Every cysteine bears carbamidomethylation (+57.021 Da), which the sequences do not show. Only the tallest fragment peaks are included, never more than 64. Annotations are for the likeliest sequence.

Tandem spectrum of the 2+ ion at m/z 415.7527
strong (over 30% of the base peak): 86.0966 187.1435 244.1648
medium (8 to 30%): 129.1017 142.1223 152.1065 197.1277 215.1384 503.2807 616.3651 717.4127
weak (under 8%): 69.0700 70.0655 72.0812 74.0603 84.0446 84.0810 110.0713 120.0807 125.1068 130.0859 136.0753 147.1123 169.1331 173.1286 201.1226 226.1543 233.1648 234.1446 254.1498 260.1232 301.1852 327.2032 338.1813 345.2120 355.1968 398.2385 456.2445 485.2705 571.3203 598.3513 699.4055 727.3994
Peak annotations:
y1 +K	147.1123
y2 +P	244.1648
y3 +T	345.2120
y5 +SA	503.2807
y6 +I	616.3651
y7 +T	717.4127
b2 +LT	215.1384
y1-H2O	129.1017
y1-NH3	130.0859
y2-H2O	226.1543
y3-H2O	327.2032
y4-H2O	398.2385
y5-H2O	485.2705
y6-H2O	598.3513
y7-H2O	699.4055
b2-H2O	197.1277
a2	187.1435
internal IS-CO	173.1286
internal IS	201.1226
internal SAT	260.1232
imm(P)	70.0655
imm(T)	74.0603
imm(K-NH3)	84.0810
imm(L/I)	86.0966
Match: LTISATPK 99%
Mods: none | Theoretical neutral mass: 829.4909 Da | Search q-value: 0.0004 | Order not fixed by the main ion series: S4-A5

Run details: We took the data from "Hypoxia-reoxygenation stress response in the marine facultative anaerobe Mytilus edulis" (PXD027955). Organism: Mytilus edulis. Sample conditions: material: digestive gland mitochondria; extract: phosphoprotein enrichment; treatment: normoxic control. The protease here was trypsin. Data acquired on Q Exactive.